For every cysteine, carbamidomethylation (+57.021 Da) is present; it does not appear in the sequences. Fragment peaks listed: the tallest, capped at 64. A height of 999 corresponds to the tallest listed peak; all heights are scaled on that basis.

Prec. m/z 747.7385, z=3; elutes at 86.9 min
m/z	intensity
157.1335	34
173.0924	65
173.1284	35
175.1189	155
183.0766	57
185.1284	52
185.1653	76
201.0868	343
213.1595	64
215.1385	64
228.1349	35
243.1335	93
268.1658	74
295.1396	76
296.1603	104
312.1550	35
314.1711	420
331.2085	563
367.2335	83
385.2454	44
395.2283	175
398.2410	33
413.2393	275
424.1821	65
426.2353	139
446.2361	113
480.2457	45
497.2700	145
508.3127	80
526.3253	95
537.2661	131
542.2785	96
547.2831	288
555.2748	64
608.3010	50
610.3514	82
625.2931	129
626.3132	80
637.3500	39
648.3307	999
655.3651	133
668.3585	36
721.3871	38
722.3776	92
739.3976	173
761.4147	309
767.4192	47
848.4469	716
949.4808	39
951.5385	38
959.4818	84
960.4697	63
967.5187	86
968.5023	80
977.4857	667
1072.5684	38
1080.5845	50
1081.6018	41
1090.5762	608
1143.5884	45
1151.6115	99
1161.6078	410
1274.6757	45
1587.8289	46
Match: EAIVIEPTNLALESITTDGVR [high]
Elemental formula: C97H165N25O35; Bonds covered: 15 of 20; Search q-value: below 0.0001; Organism: Sordaria macrospora
Peak identities: 175.12 y(1)+; 331.21 y(3)+; 446.24 y(4)+; 547.28 y(5)+; 648.33 y(6)+; 761.41 y(7)+; 848.45 y(8)+; 977.49 y(9)+; 1090.58 y(10)+; 1161.61 y(11)+; 201.09 b(2)+; 314.17 b(3)+; 413.24 b(4)+; 526.33 b(5)+; 655.37 b(6)+; 1080.58 b(10)+; 959.48 y(9)-H2O+; 960.47 y(9)-NH3+; 480.25 y(9)-H2O++; 1072.57 y(10)-H2O+; 183.08 b(2)-H2O+; 296.16 b(3)-H2O+; 395.23 b(4)-H2O+; 508.31 b(5)-H2O+; 637.35 b(6)-H2O+; 173.09 a(2)+; 385.25 a(4)+; 157.13 AI-CO internal; 185.13 AI internal; 185.17 IV-CO internal; 213.16 IV internal; 215.14 IT internal; 228.13 NL internal; 243.13 IE internal; 426.24 PTNL internal; 497.27 PTNLA internal; 610.35 PTNLAL internal

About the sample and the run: The specimen is from Sordaria macrospora. Sample details: strain: R19027 (wild type); genotype: wild type; genome: PRJNA391581; material: mycelium; time: 7 days; medium: BMM liquid medium; method: trypsin digestion, pH 8. Proteolytic enzyme: trypsin.